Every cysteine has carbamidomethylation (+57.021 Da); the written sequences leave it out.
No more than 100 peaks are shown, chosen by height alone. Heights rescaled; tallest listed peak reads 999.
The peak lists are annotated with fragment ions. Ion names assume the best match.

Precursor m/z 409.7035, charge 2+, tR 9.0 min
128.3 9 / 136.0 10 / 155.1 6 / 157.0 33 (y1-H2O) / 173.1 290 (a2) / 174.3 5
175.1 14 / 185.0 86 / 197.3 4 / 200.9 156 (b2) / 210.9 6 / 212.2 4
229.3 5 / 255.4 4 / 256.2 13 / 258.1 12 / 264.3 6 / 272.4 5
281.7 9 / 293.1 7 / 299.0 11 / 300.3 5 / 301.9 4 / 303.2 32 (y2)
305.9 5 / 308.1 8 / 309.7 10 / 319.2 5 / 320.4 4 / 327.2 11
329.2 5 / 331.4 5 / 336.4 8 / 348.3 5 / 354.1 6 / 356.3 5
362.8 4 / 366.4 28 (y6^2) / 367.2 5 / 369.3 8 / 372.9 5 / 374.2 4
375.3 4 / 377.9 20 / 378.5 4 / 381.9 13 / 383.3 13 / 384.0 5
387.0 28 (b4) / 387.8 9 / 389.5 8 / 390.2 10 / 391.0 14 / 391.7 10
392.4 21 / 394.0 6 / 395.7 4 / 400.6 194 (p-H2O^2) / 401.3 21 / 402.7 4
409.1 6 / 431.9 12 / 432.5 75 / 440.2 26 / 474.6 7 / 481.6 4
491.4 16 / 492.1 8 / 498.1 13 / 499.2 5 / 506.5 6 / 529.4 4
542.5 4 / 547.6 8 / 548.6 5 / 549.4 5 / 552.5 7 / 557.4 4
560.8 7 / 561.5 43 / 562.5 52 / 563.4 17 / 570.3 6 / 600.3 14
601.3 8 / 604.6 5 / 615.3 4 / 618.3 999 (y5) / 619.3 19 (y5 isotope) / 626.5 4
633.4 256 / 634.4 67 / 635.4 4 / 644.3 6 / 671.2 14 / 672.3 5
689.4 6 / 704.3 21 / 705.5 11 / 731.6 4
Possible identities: {"SLGEEQR": "99%"}
Molecular formula: C32H55N11O14
Calculated monoisotopic mass: 817.3930 Da
Precursor mass error: -0.7 ppm
Intensity explained: 58%
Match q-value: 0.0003
Neutral mass: 817.392 Da

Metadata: Species listed for the study: Acetobacterium wieringae and Anaerotignum neopropionicum DSM 3847. Recorded for this sample: strain: Acetobacterium wieringae strain JM + Anaerotignum neopropionicum DSM 3847; material: cell pellet; treatment: carbon monoxide with 20 mM acetate; medium: basal medium with 1 mM formate, 0.1 g/L yeast extract, 20 mM acetate, CO/N2/CO2 (50:30:20) headspace; time: day 4; extract: SDS lysate, in-gel trypsin digest; fraction: gel slice 1. The sample was digested using trypsin. MS2 spectra: CID, acquired on LTQ Orbitrap. Fragment tolerance: 0.5 m/z.